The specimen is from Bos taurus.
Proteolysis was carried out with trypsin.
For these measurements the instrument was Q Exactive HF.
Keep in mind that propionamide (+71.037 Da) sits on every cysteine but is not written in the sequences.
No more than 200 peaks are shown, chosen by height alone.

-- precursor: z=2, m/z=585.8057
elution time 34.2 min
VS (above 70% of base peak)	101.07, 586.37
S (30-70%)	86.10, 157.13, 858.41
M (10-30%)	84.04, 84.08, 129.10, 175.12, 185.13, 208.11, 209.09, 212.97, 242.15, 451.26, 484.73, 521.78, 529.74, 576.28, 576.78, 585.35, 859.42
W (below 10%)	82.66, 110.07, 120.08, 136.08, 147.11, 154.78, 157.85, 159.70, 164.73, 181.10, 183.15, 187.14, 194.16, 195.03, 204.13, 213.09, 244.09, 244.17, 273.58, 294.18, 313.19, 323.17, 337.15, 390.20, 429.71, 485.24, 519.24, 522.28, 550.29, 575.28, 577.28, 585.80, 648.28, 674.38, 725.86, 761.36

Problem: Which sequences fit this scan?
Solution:
1) ALQPLEEGEGK	99%

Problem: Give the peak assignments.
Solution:
101.07 → immonium Q
858.41 → y8+
86.10 → immonium L/I
157.13 → a2+
185.13 → b2+
484.73 → y9-H2O++
84.04 → immonium E-H2O
859.42 → y8+ 13C
84.08 → immonium K-NH3
129.10 → y1-H2O+
242.15 → int(LQ)
147.11 → y1+
519.24 → y5+
204.13 → y2+
761.36 → y7+
648.28 → y6+
390.20 → y4+
429.71 → y8++
485.24 → y9-H2O++ 13C
313.19 → b3+
550.29 → y10++
244.09 → int(GEG)
585.80 → prec++

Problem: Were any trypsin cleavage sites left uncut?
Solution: None were missed.